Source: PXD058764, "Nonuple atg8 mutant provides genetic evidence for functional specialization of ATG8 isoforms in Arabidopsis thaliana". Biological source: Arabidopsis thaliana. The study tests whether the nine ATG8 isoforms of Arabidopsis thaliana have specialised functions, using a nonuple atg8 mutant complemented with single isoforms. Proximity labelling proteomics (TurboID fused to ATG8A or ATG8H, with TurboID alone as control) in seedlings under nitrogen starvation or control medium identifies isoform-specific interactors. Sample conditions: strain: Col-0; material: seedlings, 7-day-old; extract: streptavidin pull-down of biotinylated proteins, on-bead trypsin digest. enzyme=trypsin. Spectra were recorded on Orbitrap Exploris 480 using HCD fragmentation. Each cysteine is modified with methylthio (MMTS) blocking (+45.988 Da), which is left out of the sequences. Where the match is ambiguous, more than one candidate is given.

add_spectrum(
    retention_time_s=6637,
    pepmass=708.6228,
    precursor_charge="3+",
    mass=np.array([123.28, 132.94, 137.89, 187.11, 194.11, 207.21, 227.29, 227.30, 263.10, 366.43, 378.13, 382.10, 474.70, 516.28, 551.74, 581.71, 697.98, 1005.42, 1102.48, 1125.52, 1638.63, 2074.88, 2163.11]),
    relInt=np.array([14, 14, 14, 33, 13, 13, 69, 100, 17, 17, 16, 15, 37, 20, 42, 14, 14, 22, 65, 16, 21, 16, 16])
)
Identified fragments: 263.10: b2, 378.13: b3, 474.70: y9++, 516.28: y5, 551.74: y11++, 1005.42: y10, 1102.48: y11
Sequences that fit:
1. DFDIEGCPVPGPADCPANSK | 0.90
Modifications: only the fixed ones | Chemical formula: C88H134N22O31S4 | Error: -0.1 ppm | Bond coverage: 6 of 19 | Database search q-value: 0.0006 | Observed mass: 2122.847 Da